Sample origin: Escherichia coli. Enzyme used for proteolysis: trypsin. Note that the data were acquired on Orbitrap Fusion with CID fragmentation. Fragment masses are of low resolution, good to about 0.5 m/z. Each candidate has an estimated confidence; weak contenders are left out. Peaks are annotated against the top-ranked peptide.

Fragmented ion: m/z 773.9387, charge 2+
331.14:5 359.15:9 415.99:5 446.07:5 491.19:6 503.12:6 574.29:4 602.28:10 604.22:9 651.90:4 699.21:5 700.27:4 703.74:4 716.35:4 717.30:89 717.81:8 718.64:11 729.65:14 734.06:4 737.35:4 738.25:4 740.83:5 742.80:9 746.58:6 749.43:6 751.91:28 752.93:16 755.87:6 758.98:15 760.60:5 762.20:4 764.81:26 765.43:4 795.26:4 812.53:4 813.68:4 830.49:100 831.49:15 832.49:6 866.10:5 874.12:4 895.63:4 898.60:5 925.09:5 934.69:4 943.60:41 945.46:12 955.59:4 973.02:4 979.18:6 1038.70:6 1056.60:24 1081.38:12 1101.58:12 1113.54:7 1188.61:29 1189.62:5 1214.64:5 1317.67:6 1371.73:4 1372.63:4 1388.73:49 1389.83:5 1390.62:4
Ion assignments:
- a1, 331.14
- b1, 359.15
- b2, 446.07
- y5, 491.19
- b3, 503.12
- a4, 574.29
- b4, 602.28
- y6, 604.22
- b5-H2O, 699.21
- b5 or y7, 717.30
- prec-H2O^2+, 764.81
- y8, 830.49
- y8 13C, 831.49
- b7, 943.60
- y9, 945.46
- b8-H2O, 1038.70
- b8, 1056.60
- y11, 1101.58
- b9, 1113.54
- y12, 1188.61
- y12 13C, 1189.62
- b10, 1214.64
- b12, 1372.63
Best candidate: [TMT6plex]-ESGVDILIGTTGR
ID confidence: 99%
Chemical formula: C63[13C]4H116N17[15N]O23
Theoretical neutral mass: 1545.8565 Da
Mass error: +4.1 ppm
Matched intensity: 58%
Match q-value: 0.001
Neutral mass: 1545.863 Da
Specificity: one end was not made by the enzyme
Residues the ladder does not order: T11-G12